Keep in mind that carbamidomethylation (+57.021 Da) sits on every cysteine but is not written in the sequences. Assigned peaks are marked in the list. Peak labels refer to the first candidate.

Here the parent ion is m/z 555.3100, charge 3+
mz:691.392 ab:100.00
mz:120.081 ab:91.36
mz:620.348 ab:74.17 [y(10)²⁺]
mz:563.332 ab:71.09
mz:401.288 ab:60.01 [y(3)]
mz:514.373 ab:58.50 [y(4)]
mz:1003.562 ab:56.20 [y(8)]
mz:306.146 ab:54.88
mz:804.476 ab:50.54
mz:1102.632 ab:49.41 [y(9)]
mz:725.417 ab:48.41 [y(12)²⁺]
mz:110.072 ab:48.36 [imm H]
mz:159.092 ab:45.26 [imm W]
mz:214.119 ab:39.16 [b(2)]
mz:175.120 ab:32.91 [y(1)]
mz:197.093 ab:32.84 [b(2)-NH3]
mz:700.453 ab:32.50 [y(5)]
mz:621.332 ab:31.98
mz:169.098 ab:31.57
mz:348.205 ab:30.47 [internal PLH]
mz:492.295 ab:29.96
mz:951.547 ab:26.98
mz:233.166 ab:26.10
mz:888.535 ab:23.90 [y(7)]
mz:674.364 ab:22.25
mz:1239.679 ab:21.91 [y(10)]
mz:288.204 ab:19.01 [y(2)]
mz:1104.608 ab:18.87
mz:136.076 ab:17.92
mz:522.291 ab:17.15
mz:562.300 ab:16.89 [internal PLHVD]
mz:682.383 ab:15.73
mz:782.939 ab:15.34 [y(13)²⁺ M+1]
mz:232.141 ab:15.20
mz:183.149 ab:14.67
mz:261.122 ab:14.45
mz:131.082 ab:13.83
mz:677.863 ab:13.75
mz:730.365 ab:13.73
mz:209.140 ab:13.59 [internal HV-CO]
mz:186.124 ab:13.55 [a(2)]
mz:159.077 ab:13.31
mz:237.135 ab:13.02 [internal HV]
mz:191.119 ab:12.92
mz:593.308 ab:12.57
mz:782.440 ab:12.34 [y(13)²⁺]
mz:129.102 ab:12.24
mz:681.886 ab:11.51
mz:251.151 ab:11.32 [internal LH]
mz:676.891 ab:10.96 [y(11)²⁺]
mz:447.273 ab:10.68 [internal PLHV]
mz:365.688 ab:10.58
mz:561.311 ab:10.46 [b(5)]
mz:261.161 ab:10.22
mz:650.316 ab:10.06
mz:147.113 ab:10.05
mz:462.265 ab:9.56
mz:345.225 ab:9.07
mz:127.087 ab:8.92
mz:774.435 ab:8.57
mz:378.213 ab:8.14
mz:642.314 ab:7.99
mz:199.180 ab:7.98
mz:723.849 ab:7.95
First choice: VNPLHVDSTWLLLR isolated at M+1 - favoured, 70%; else VN(+0.98)PLHVDSTWLLLR - outside chance, 15%
The 1 Da shift has two readings: isotope or deamidation.
Organism: Homo sapiens; Measured neutral mass: 1662.908 Da (M+1 peak)

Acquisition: The sample derives from Homo sapiens. The peptides come from proteins digested with trypsin. The fragmentation method was HCD.